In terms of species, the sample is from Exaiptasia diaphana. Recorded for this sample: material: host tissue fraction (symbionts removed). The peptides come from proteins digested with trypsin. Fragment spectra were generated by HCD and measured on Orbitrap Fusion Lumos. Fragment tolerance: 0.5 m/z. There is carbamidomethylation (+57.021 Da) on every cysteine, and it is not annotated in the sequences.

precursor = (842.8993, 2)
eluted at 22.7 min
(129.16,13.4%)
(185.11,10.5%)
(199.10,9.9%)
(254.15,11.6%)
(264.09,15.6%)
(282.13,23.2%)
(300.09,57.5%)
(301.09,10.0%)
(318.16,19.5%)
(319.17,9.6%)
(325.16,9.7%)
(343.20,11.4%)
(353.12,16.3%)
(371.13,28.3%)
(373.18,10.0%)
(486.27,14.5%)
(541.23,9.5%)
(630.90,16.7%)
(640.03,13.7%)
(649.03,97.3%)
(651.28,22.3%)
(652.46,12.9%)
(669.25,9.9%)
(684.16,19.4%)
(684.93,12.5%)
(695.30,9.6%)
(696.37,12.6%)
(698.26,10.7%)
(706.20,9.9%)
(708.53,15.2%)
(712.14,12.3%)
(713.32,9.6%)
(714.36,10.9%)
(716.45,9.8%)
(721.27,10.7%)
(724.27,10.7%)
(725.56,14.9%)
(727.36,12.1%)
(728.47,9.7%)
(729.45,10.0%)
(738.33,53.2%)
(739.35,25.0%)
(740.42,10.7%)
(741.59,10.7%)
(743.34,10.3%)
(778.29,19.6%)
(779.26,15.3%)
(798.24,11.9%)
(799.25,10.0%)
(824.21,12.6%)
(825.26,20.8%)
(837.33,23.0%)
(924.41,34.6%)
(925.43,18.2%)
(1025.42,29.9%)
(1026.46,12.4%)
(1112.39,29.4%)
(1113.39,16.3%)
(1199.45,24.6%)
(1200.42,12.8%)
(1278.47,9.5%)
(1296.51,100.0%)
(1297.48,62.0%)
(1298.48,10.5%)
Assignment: ESTAPSSTSVSSSSAATK
ID confidence: 0.99
Chemical formula: C66H113N19O32
Error: +2.5 ppm
Matched intensity: 57%
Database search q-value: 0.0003
From protein: Cilia- and flagella-associated protein 36 (A0A913Y5K5)
Position in protein: 224-241
Species: Exaiptasia diaphana
Neutral mass: 1683.784 Da
Assignments: y7+ at 651.28, y8+ at 738.33, y9+ at 837.33, y10+ at 924.41, y11+ at 1025.42, y12+ at 1112.39, y13+ at 1199.45, y14+ at 1296.51, y14++ at 649.03, y17++ at 778.29, b3+ at 318.16, b5+ at 486.27, y8-NH3+ at 721.27, b3-H2O+ at 300.09, b4-H2O+ at 371.13, y8+ M+1 at 739.35, y10+ M+1 at 925.43, y11+ M+1 at 1026.46, y12+ M+1 at 1113.39, y13+ M+1 at 1200.42, y14+ M+1 at 1297.48